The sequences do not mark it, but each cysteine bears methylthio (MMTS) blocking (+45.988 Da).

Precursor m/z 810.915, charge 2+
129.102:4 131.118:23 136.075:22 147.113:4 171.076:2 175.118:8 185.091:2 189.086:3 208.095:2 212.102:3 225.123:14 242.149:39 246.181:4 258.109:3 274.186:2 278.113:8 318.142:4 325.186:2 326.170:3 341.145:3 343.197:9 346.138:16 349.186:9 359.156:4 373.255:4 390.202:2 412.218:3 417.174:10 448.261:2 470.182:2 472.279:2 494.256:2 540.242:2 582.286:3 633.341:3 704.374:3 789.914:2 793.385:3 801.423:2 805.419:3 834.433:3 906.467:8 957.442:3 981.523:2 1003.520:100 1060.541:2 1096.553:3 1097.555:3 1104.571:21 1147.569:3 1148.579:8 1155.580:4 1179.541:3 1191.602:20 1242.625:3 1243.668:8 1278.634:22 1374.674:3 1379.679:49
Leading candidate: LQTSSTPTTAMEVVR (firm, 99%)
Calculated monoisotopic mass: 1619.8189 Da | Explained intensity: 62% | Protein match: Mitochondrial glycine transporter YMC1 (YMC1, P32331) | Protein's organism: Saccharomyces cerevisiae
Annotation:
129.102 4 ?
131.118 23 ?
136.075 22 ?
147.113 4 ?
171.076 2 internal-TS-H2O
175.118 8 y(1)
185.091 2 ?
189.086 3 internal-TS
208.095 2 ?
212.102 3 ?
225.123 14 b(2)-NH3
242.149 39 b(2)
246.181 4 ?
258.109 3 ?
274.186 2 y(2)
278.113 8 ?
318.142 4 ?
325.186 2 b(3)-H2O
326.170 3 b(3)-NH3
341.145 3 ?
343.197 9 b(3)
346.138 16 ?
349.186 9 ?
359.156 4 ?
373.255 4 y(3)
390.202 2 ?
412.218 3 b(4)-H2O
417.174 10 ?
448.261 2 ?
470.182 2 ?
472.279 2 ?
494.256 2 ?
540.242 2 ?
582.286 3 ?
633.341 3 y(5)
704.374 3 y(6)
789.914 2 ?
793.385 3 ?
801.423 2 ?
805.419 3 y(7)
834.433 3 ?
906.467 8 y(8)
957.442 3 ?
981.523 2 ?
1003.520 100 y(9)
1060.541 2 ?
1096.553 3 ?
1097.555 3 ?
1104.571 21 y(10)
1147.569 3 ?
1148.579 8 ?
1155.580 4 ?
1179.541 3 ?
1191.602 20 y(11)
1242.625 3 ?
1243.668 8 ?
1278.634 22 y(12)
1374.674 3 ?
1379.679 49 y(13)

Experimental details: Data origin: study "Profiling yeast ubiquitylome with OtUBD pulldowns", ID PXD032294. Species of origin: Saccharomyces cerevisiae. The sample: material: whole cell lysate, affinity pulldown eluate; medium: YPD; time: mid-exponential phase. Proteins were subjected to digestion with trypsin. For these measurements the instrument was Q Exactive.